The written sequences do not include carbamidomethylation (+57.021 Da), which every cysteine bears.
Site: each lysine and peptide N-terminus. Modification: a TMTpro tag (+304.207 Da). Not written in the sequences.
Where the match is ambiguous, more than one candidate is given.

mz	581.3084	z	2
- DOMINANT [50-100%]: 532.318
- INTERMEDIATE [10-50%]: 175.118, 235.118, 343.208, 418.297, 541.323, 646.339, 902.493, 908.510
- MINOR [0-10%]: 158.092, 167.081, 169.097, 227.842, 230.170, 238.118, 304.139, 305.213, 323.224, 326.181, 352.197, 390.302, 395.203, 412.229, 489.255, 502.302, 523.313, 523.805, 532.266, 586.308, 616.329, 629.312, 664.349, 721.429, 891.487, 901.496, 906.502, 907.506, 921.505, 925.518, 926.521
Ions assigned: 175.118 y1 | 343.208 y3 | 418.297 b1 | 158.092 y1-NH3 | 326.181 y3-NH3 | 412.229 y4-H3PO4 | 646.339 y6-H3PO4 | 721.429 b4-H3PO4 | 390.302 a1 | 532.318 precursor-H3PO4²⁺ | 169.097 internal-PA | 235.118 internal-PH | 305.213 intact tag
ID: IPHS(ph)PAR
Certainty: very likely, 95%
PTMs: phosphorylation on S4; Formula: C42[13C]7H82N13[15N]2O15P; Precursor mass error: -0.5 ppm; Intensity explained: 65%; Bond coverage: 3 of 6; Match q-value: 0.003; Protein's organism: Homo sapiens

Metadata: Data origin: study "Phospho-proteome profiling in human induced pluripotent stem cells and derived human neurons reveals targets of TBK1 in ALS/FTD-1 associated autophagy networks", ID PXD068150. The sample was prepared from Homo sapiens. Experimental condition: method: TMTpro 18-plex, Orbitrap HCD MS2. The peptides come from proteins digested with trypsin. The experiment used HCD for fragmentation.